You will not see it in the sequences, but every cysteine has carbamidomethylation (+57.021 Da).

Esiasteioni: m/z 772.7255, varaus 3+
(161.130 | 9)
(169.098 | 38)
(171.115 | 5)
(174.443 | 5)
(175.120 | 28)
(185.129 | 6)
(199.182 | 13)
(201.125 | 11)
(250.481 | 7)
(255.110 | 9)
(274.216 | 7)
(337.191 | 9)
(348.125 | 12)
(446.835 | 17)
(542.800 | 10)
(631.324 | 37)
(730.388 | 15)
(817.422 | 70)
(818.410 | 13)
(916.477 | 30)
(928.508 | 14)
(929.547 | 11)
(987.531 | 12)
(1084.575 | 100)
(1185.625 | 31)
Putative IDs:
#1 AEM[+15.9949]IDALANSVTPAVSVNNEVR	0.90
Formula: C96H162N28O36S
Calculated mass: 2315.1427 Da
Precursor error: +5.2 ppm
Share of listed intensity explained: 78%
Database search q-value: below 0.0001
Protein match: Transcription initiation factor TFIID subunit 2 (TAF2, Q6P1X5)
Location: 796-817
Observed mass: 2315.155 Da
Order not shown by the fragments: A1-M3, I4-V11, N18-V21
Fragment assignments:
(161.130 | 9) none
(169.098 | 38) int(PA)
(171.115 | 5) int(AV)
(174.443 | 5) none
(175.120 | 28) y1
(185.129 | 6) int(AL)
(199.182 | 13) none
(201.125 | 11) int(VT)
(250.481 | 7) none
(255.110 | 9) none
(274.216 | 7) none
(337.191 | 9) none
(348.125 | 12) b3
(446.835 | 17) none
(542.800 | 10) y10²⁺
(631.324 | 37) y5
(730.388 | 15) y6
(817.422 | 70) y7
(818.410 | 13) none
(916.477 | 30) y8
(928.508 | 14) none
(929.547 | 11) none
(987.531 | 12) y9
(1084.575 | 100) y10
(1185.625 | 31) y11

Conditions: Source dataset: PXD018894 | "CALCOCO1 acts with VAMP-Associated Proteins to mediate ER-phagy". The sample analysed here came from Homo sapiens. The sample: strain: Flp-In T-REx HEK293; material: cell lysate; genotype: stable expression of EGFP-CALCOCO1; treatment: bait: EGFP-CALCOCO1; extract: GFP immunoprecipitate. Peptides were generated by digestion with trypsin. These are HCD spectra acquired on Q Exactive.